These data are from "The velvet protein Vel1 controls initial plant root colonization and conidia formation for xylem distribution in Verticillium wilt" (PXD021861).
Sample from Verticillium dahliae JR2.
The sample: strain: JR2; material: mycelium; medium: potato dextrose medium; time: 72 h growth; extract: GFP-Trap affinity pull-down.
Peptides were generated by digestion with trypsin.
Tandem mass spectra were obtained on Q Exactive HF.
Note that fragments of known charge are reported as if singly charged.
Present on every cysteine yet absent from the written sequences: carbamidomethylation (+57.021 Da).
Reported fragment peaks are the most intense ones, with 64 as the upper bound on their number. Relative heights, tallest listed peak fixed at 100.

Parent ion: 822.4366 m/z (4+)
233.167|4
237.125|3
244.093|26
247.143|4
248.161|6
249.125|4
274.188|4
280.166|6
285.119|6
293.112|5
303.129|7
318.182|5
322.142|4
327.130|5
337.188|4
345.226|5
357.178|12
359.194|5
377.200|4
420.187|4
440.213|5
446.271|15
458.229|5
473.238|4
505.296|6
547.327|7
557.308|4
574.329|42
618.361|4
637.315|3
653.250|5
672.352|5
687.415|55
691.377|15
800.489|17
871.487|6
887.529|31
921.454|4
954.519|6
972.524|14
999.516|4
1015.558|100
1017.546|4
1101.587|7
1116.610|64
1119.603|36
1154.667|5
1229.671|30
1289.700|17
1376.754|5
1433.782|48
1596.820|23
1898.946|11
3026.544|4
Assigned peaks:
- y2, 248.16
- y3, 377.20
- y4, 505.30
- y5, 691.38
- y8, 1015.56
- y9, 1116.61
- y10, 1229.67
- y11, 1376.75
- y12, 1433.78
- y13, 1596.82
- y16, 1898.95
- y17++, 999.52
- b4, 458.23
- b6, 672.35
- b8, 871.49
- b9, 972.52
- b10, 1119.60
- b12, 1289.70
- y3-H2O, 359.19
- y5-H2O++, 337.19
- b4-H2O, 440.21
- b9-H2O, 954.52
- b10-H2O, 1101.59
- internal EN, 244.09
- internal FV, 247.14
- internal TF, 249.13
- internal SNT-H2O, 285.12
- internal SNT, 303.13
- internal FVA, 318.18
- internal LEN, 357.18
- internal LWKE, 557.31
Top hit: TLENTLKATFVAVSNTYGFLTPNLWKETK (confidence 0.99)
PTMs: none; Precursor error: -3.4 ppm; Matched intensity: 67%; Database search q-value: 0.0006; Protein match: Small ribosomal subunit protein uS5 (BJF96_g712, A0A2J8FMG1); Residues: 214-242; Species: Verticillium dahliae; Order taken from the database: T1-N4, T5-L6, K7-A8, V11-A12, S14-T16, P22-L24, T28-K29